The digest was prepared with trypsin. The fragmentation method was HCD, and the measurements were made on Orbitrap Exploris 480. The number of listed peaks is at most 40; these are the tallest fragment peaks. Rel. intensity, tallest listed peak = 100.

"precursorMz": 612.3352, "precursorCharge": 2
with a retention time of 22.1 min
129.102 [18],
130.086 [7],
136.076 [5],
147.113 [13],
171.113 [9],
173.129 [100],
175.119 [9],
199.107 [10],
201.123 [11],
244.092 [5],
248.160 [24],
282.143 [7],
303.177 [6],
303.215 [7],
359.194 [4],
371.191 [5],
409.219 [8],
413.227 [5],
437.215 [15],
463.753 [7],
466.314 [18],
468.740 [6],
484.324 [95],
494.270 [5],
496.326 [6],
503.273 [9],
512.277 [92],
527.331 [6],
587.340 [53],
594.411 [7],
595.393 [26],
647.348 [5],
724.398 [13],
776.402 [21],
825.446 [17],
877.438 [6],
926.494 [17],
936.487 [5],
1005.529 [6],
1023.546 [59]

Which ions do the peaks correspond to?
ion	m/z
a2	173.129
y9(2+)	512.277
y9	1023.546
y5	587.340
y2	248.160
y1-H2O	129.102
y8	926.494
y7	825.446
PTTH internal	437.215
y6	724.398
y1	147.113
b2	201.123
PT internal	199.107
PT-CO internal	171.113
y9-H2O(2+)	503.273
y8(2+)	463.753
y1-NH3	130.086
y9-H2O	1005.529
PTTHPI internal	647.348
y7(2+)	413.227
y3-H2O	359.194

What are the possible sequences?
SIPTTHPIETK (0.99)